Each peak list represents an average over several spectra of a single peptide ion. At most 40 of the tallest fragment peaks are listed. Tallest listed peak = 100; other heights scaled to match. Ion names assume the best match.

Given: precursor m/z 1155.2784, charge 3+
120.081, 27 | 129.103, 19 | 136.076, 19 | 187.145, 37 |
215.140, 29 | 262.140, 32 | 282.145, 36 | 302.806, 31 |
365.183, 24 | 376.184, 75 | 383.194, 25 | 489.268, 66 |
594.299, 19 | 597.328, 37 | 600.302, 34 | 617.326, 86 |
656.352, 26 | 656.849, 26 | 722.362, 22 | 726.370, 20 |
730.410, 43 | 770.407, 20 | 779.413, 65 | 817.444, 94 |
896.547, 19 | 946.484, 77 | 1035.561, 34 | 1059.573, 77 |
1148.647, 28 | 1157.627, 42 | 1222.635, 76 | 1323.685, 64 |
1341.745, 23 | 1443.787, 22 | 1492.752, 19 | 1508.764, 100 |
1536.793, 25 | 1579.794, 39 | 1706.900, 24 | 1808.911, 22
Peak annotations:
mz,ion
262.140,y2
376.184,y3
489.268,y4
617.326,y5
730.410,y6
817.444,y7
946.484,y8
1059.573,y9
1222.635,y10
1323.685,y11
726.370,y12^2+
1508.764,y13
1579.794,y14
215.140,b2
129.103,y1-H2O
600.302,y5-NH3
597.328,b6-H2O
187.145,a2
120.081,F immonium
136.076,Y immonium
Top hit: LTPTTTPLDKIFNTIDLAGQTYLESIQLNDK 90%
Modified residues: none
Elemental formula: C155H251N37O52
Calculated monoisotopic mass: 3462.8134 Da
Bond coverage: 14 of 30
Order not fixed by the main ion series: L1-T2, P3-L17, D30-K31

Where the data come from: The biological source of the sample is Escherichia coli. The fragments were produced by HCD.